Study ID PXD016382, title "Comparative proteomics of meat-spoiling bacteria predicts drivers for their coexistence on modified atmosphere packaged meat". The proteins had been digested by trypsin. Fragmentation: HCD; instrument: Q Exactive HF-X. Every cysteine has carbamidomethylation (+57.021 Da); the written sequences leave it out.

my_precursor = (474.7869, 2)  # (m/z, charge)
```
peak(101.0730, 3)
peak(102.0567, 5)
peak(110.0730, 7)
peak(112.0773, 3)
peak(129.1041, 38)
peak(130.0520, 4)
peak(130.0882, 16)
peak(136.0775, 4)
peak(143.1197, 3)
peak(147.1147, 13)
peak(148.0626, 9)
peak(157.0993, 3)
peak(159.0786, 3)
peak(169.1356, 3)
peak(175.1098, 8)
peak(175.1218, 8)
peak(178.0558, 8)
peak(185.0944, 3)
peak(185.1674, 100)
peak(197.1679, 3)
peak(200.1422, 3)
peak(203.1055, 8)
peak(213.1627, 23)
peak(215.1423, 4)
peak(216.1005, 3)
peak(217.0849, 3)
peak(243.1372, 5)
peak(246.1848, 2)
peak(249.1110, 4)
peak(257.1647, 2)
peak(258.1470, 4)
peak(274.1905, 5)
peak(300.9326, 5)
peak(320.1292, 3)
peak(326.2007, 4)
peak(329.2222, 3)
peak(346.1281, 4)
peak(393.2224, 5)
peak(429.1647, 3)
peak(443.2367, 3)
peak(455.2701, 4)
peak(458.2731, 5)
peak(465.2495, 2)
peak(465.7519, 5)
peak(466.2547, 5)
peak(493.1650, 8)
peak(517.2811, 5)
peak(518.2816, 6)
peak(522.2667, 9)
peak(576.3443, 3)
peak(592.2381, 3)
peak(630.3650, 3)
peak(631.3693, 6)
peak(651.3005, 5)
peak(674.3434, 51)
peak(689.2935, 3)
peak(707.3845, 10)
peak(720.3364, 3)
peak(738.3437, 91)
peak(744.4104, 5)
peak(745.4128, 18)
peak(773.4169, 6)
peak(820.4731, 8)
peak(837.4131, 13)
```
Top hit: not identified
Neutral mass: 947.559 Da